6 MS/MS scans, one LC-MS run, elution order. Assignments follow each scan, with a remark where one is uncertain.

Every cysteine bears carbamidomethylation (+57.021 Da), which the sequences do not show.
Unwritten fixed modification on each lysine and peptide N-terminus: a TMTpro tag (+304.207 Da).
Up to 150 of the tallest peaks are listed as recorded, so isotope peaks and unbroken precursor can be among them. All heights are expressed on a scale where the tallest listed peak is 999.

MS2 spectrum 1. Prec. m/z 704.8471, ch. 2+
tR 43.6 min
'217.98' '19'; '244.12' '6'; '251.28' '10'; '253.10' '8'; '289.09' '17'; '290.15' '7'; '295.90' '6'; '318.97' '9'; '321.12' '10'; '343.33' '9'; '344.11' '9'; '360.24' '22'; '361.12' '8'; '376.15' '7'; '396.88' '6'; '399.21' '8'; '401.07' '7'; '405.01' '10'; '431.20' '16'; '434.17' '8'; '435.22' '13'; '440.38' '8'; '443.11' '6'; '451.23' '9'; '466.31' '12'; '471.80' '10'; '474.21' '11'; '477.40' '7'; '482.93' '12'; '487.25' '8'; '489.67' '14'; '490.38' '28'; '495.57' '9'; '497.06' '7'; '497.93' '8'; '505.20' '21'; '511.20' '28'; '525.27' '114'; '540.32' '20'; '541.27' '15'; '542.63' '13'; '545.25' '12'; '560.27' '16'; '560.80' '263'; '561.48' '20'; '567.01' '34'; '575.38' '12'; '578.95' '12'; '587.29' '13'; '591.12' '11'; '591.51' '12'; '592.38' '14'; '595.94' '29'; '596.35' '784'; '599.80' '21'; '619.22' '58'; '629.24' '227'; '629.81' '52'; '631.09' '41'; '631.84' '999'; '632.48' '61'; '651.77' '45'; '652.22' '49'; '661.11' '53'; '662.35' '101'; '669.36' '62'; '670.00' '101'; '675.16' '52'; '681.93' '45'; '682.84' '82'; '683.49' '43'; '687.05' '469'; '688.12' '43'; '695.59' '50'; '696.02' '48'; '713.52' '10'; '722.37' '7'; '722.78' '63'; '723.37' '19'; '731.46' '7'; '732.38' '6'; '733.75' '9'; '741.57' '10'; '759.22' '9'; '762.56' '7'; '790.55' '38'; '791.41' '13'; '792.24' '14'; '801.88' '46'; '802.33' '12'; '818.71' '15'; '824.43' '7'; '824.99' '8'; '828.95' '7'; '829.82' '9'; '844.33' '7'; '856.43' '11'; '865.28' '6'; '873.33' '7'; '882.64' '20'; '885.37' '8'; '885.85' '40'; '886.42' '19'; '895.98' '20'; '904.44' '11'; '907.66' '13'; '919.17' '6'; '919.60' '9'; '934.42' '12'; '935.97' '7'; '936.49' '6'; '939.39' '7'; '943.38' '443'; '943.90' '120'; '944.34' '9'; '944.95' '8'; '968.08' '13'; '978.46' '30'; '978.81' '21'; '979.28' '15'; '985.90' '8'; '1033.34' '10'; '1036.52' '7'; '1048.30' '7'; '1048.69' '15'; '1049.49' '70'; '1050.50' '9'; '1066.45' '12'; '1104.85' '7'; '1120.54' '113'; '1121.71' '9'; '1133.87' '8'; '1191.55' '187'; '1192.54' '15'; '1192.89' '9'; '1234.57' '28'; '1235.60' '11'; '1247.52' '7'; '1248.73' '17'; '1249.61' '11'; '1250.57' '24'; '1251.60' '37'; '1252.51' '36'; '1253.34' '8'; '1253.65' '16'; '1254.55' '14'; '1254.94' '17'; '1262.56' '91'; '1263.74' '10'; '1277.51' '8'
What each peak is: 490.38 = y4; 505.20 = b2; 619.22 = y5; 696.02 = precursor-18^2; 790.55 = b5; 791.41 = b5+i; 1234.57 = b9; 1235.60 = b9+i
Possible identities:
* AEIGDEEADR: 90%

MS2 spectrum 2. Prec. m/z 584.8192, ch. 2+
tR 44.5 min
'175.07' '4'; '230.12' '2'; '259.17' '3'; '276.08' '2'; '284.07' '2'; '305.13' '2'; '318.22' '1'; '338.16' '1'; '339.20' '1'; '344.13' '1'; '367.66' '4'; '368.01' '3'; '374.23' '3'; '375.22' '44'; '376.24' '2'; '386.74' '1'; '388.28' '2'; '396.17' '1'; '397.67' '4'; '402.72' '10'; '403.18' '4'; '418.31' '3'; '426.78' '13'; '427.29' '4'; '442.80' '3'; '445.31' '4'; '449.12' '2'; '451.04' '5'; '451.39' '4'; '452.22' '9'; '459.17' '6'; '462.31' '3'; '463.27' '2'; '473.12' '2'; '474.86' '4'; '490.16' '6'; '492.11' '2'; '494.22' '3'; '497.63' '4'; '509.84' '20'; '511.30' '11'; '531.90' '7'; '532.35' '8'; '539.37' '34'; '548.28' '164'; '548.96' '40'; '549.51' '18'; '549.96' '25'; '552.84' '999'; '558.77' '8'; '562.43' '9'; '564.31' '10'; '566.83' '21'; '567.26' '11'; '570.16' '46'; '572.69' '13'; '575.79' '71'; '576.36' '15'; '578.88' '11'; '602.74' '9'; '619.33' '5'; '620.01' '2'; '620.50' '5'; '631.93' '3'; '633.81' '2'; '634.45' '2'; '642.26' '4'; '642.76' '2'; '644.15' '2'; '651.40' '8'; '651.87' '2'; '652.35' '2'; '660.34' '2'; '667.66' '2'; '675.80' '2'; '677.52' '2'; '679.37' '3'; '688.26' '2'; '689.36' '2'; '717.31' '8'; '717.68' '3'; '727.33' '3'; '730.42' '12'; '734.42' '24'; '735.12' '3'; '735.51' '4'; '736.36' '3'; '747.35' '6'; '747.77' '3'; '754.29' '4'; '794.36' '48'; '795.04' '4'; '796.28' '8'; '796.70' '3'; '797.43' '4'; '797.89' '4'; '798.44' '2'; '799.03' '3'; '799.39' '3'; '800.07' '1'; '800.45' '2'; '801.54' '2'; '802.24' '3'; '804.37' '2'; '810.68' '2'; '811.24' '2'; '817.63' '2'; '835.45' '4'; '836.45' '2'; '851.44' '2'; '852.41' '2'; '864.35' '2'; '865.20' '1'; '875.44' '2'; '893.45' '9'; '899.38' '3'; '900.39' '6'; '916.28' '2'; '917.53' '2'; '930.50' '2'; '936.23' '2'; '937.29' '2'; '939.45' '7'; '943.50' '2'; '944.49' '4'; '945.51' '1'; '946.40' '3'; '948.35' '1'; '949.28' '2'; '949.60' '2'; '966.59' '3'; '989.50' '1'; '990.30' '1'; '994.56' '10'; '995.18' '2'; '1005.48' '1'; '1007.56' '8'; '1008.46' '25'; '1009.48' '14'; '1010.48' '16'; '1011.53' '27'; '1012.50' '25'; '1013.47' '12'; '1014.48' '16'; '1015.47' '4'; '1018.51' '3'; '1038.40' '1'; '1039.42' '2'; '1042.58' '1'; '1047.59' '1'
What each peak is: 375.22 = y3; 376.24 = y3+i; 548.28 = b3-18; 575.79 = precursor-18^2; 794.36 = b5
Possible identities:
* M[+15.9949]GGIDVTR: 60%

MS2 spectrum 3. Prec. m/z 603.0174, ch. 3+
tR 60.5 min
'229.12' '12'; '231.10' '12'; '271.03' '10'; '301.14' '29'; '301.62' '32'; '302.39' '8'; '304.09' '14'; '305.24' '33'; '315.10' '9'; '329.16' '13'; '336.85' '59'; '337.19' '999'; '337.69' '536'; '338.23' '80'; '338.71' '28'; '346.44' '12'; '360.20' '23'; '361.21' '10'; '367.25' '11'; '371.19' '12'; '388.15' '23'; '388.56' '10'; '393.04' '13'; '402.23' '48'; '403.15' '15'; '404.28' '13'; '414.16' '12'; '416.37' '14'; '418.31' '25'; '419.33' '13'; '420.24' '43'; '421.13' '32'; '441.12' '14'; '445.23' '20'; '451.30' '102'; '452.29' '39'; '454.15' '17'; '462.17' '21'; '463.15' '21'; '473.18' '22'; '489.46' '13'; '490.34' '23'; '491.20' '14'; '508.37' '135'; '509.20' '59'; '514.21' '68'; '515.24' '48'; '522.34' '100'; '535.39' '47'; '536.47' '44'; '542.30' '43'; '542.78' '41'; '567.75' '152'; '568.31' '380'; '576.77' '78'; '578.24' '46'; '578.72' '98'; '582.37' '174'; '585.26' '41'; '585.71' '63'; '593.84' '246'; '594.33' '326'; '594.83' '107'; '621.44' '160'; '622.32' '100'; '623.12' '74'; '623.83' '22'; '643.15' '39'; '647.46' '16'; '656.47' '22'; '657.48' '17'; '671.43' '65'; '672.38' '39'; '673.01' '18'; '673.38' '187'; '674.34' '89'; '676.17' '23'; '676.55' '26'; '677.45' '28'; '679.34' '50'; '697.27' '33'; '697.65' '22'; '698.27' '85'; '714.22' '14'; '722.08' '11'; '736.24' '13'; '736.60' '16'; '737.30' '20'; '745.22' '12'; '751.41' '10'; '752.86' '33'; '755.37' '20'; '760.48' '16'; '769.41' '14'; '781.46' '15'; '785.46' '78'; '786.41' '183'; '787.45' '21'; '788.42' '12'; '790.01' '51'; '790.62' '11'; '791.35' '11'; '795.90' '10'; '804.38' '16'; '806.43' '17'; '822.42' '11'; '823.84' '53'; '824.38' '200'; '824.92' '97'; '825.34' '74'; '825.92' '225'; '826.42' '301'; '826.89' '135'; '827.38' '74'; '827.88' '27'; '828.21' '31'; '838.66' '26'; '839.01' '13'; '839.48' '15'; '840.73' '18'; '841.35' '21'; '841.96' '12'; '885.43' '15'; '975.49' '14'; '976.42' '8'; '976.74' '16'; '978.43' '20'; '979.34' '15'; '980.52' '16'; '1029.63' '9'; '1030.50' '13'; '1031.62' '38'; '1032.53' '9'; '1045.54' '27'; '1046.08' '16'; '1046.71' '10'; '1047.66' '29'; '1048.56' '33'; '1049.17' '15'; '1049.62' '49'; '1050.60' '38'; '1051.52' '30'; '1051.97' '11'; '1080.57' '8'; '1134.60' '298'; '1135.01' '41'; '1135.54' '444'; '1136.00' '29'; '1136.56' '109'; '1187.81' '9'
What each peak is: 337.19 = b3^2; 451.30 = y1; 452.29 = y1+i; 522.34 = y2; 568.31 = y8^2; 593.84 = b8^2; 621.44 = y3; 673.38 = b3; 674.34 = b3+i; 1134.60 = y8
Possible identities:
* RPDPGPFDVAK: 99%

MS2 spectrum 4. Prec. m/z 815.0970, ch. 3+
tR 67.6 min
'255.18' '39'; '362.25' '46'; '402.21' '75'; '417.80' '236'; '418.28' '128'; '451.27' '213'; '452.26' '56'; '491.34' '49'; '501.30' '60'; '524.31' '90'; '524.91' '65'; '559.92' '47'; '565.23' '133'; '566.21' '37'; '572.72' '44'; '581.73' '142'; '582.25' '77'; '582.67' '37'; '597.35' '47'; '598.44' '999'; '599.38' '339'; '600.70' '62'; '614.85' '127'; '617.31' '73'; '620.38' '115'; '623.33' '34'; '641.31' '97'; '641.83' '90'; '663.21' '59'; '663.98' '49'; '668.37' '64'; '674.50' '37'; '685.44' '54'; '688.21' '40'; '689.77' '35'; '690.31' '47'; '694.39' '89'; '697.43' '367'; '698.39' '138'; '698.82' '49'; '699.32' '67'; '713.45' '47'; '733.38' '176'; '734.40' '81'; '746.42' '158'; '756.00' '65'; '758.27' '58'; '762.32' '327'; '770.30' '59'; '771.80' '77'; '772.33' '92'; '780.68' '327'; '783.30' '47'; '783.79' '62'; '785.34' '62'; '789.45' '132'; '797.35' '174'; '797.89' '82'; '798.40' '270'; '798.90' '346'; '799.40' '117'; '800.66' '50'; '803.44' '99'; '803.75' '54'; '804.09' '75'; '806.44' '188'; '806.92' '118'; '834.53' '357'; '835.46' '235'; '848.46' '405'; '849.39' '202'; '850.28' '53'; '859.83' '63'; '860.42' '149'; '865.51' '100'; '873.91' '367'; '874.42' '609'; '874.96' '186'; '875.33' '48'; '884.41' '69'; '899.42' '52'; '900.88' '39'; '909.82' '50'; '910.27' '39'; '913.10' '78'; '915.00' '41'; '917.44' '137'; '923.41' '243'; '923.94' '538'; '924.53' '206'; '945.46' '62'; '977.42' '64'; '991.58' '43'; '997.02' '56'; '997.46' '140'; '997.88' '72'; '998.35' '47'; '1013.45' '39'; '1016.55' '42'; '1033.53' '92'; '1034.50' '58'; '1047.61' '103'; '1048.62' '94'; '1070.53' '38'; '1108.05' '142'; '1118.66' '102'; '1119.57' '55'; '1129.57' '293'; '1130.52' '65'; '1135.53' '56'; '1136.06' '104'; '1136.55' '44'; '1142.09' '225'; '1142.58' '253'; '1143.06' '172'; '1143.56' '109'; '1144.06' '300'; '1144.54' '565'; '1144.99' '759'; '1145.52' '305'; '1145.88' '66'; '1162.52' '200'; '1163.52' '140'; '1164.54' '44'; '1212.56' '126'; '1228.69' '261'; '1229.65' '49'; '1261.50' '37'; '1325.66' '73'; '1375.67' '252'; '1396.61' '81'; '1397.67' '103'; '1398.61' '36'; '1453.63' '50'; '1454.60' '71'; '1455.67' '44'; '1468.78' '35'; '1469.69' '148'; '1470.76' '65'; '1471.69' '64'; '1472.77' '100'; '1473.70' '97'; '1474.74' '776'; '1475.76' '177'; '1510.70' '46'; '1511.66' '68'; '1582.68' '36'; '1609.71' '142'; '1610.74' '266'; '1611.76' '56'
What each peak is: 362.25 = b1; 417.80 = y4^2; 451.27 = y1; 452.26 = y1+i; 491.34 = b2; 524.31 = y7^2; 559.92 = y8^2; 581.73 = b8^2; 598.44 = y2; 599.38 = y2+i; 620.38 = b3; 641.31 = y9^2; 697.43 = y3; 698.39 = y3+i; 733.38 = b4; 734.40 = b4+i; 798.90 = y12^2; 834.53 = y4; 835.46 = y4+i; 848.46 = b5; 849.39 = b5+i; 874.42 = b14^2; 923.94 = b15^2; 997.46 = b16^2; 1016.55 = b7-17; 1033.53 = b7; 1034.50 = b7+i; 1047.61 = y7; 1118.66 = y8; 1119.57 = y8+i; 1144.54 = b8-18; 1162.52 = b8; 1163.52 = b8+i; 1325.66 = b9; 1396.61 = b10; 1453.63 = b11; 1510.70 = b12; 1609.71 = b13
Possible identities:
* GEEIDGQEYAGGVHVFK: 99%
Taxon: Streptomyces formicae

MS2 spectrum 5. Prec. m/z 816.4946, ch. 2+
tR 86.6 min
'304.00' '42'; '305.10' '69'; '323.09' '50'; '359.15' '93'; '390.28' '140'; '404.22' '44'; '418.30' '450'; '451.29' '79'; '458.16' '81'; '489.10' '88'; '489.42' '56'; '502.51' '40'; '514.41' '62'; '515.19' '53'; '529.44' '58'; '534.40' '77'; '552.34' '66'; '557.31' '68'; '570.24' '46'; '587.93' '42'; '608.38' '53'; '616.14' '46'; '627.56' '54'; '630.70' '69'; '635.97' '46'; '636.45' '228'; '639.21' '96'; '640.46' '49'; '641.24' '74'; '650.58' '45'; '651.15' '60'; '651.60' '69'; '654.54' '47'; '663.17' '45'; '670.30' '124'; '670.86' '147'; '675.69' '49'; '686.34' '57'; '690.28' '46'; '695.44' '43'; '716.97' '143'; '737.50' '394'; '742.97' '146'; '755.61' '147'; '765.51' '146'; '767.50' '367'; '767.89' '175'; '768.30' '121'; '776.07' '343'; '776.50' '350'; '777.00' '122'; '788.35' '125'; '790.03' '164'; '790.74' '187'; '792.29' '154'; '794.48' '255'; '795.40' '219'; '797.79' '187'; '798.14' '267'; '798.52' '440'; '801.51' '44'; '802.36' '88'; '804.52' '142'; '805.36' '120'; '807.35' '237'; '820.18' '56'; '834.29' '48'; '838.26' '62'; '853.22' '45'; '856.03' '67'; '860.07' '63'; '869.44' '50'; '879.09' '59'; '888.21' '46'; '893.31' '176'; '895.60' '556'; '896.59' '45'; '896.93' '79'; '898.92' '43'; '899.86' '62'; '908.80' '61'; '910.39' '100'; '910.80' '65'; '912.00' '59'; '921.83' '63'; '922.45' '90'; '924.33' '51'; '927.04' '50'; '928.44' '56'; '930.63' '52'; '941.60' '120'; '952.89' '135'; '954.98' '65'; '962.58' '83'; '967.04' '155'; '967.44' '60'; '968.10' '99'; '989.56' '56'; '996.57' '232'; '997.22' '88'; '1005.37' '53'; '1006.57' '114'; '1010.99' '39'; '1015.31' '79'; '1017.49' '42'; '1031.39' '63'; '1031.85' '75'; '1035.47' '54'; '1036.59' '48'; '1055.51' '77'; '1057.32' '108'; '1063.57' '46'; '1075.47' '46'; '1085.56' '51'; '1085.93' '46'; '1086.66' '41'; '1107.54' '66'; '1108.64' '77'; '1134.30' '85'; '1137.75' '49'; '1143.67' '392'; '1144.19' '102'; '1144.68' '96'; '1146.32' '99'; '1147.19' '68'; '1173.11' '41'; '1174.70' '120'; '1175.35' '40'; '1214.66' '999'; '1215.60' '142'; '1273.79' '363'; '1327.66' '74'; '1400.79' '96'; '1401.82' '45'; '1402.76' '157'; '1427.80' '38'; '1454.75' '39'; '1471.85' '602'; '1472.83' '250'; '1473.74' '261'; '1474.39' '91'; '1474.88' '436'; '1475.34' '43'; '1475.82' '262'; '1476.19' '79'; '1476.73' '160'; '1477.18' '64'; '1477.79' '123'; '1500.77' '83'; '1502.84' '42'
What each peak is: 359.15 = y3; 390.28 = a1; 418.30 = b1; 458.16 = y4; 489.42 = b2; 557.31 = y5; 608.38 = a3; 636.45 = b3; 670.30 = y6; 737.50 = b4; 798.52 = y8; 807.35 = precursor-18^2; 895.60 = y9; 896.59 = y9+i; 962.58 = b7; 996.57 = y10; 1143.67 = y11; 1174.70 = b9; 1214.66 = y12; 1215.60 = y12+i; 1273.79 = b10
Possible identities:
* IAFTPAGLVVPSR: 99%

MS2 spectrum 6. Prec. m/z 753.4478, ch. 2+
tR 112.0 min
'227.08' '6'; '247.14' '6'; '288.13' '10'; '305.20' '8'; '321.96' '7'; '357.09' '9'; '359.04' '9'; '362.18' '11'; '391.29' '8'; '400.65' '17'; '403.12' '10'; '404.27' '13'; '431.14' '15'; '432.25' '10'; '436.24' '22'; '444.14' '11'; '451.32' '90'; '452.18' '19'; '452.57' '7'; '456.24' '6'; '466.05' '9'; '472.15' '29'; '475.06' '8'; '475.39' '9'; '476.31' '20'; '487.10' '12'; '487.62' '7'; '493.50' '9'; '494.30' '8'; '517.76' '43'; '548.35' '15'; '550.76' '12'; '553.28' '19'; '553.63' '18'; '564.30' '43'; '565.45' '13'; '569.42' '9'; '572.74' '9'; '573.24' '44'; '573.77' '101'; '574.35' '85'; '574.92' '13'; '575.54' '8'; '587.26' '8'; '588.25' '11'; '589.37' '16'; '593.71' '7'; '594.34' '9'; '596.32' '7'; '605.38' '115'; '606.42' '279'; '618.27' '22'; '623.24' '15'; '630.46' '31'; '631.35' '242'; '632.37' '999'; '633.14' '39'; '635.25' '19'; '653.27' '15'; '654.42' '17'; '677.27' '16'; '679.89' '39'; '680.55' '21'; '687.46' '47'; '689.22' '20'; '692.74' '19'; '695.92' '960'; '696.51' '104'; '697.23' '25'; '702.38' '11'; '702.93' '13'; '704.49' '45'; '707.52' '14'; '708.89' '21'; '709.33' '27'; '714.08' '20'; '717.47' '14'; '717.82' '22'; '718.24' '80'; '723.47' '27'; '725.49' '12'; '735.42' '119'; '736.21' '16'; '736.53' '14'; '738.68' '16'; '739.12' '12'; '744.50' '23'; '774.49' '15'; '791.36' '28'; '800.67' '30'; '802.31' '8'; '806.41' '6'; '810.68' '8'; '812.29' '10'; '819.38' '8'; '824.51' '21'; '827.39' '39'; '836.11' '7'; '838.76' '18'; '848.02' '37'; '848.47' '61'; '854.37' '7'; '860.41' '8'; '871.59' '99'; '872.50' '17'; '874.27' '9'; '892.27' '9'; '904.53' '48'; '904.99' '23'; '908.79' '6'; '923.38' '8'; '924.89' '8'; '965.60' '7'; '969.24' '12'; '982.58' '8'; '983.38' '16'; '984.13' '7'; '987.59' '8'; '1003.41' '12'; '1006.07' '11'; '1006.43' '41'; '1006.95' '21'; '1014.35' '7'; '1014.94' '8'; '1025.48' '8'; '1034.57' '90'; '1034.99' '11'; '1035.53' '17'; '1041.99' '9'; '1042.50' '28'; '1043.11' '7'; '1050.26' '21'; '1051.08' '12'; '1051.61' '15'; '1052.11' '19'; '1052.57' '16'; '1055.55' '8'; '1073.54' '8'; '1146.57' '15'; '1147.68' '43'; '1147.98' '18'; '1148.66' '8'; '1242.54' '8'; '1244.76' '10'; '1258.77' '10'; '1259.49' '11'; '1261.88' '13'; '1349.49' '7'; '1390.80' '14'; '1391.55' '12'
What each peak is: 472.15 = y4; 618.27 = y5-17; 687.46 = b4; 689.22 = y6-17; 744.50 = precursor-18^2; 800.67 = b5; 871.59 = b6; 872.50 = b6+i; 1034.57 = b7; 1147.68 = b8
Possible identities:
* VLAVLAYLNEP: 90%
Taxon: Streptomyces formicae

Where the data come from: The sample was obtained from Streptomyces formicae. Conditions of this sample: material: whole-cell biomass; medium: SFM agar; time: 5 days growth. Proteins were proteolysed with trypsin. The instrument was Orbitrap Eclipse, and the fragmentation method was CID. Fragment tolerance: 0.5 m/z.